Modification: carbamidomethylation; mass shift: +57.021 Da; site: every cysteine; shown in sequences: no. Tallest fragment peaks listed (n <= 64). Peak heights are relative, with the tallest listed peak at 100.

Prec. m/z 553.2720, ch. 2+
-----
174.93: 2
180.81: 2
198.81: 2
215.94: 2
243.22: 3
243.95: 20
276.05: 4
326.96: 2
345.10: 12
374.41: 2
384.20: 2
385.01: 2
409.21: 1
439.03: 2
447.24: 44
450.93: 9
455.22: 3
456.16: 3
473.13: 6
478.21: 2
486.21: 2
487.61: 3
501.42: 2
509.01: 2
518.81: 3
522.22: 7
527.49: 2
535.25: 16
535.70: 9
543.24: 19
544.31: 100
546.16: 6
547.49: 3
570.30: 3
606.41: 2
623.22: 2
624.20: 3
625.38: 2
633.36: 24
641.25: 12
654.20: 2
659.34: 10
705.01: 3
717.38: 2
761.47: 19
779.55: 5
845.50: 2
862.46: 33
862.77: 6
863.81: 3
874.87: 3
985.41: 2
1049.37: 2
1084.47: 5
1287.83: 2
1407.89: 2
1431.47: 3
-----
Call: NETGASVGNTR, probability 99%
Modified residues: none
Precursor error: +12.2 ppm
Intensity explained: 71%
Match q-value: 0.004
Protein match: Formylmethanofuran dehydrogenase subunit E domain-containing protein (dnm_057640, A0A975BQA2)
Protein positions: 98-108
Species: Desulfonema magnum
Residues the ladder does not order: N1-E2, G4-A5, G8-N9, T10-R11
Annotation: 243.95 (b2) | 276.05 (y2) | 326.96 (b3-H2O) | 345.10 (b3) | 384.20 (b4-H2O) | 385.01 (b4-NH3) | 447.24 (y4) | 455.22 (b5-H2O) | 456.16 (b5-NH3) | 473.13 (b5) | 543.24 (b6-NH3) | 544.31 (precursor-H2O 2+) | 546.16 (y5) | 633.36 (y6) | 641.25 (b7-H2O) | 659.34 (b7) | 761.47 (y8) | 862.46 (y9)

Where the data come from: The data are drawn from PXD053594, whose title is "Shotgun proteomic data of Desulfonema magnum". This one is from Desulfonema magnum str. Montpellier. Recorded for this sample: material: cells; medium: 3-phenylpropanoate; extract: whole-cell lysate, in-solution tryptic digest (shotgun). Protein digestion was performed with trypsin. Measurements were performed with Bruker Daltonics amaZon series as the instrument. MS2 resolution: low (0.5 m/z tolerance).